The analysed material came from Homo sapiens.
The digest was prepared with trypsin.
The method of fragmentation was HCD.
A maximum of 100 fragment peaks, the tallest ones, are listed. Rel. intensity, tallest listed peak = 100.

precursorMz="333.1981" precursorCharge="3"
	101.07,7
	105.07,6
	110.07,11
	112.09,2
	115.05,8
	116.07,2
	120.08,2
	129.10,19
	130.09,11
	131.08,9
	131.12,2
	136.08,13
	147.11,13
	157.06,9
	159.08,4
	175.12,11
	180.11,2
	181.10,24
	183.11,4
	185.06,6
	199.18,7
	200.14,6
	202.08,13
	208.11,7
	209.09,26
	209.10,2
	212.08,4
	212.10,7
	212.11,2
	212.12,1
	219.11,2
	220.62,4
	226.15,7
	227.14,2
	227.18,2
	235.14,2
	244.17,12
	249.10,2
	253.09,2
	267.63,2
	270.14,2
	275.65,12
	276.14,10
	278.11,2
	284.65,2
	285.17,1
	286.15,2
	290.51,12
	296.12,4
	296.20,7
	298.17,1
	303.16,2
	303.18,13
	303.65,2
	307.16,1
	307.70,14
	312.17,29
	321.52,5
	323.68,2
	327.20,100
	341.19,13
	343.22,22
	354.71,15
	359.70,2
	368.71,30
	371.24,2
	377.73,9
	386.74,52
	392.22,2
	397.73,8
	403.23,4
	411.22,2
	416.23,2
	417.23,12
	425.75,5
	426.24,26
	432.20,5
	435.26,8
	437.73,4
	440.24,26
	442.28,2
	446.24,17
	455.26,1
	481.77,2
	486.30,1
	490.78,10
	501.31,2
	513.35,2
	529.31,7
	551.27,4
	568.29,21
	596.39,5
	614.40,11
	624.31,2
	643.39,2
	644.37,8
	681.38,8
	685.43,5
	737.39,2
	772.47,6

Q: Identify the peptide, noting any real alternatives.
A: QPSATRLPK - high, 99%

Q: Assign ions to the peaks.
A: 327.20 = p-H2O+++; 386.74 = y7++; 368.71 = b7-H2O++; 312.17 = b6-H2O++; 426.24 = b8++; 209.09 = b2-NH3; 343.22 = y6++; 129.10 = y1-H2O; 307.70 = y5++; 147.11 = y1; 417.23 = b8-H2O++; 244.17 = y2; 290.51 = y8+++; 614.40 = y5; 130.09 = y1-NH3; 131.08 = SA-CO internal; 377.73 = y7-H2O++; 435.26 = y8++; 101.07 = a1; 208.11 = b2-H2O; 226.15 = y2-H2O; 772.47 = y7; 685.43 = y6; 596.39 = y5-H2O; 296.12 = b3-NH3; 159.08 = SA internal; 112.09 = imm. R-NH3; 442.28 = ATRL internal; 513.35 = y4; 737.39 = b7-NH3; 624.31 = b6-NH3; 227.14 = y2-NH3; 416.23 = SATR internal; 371.24 = TRL internal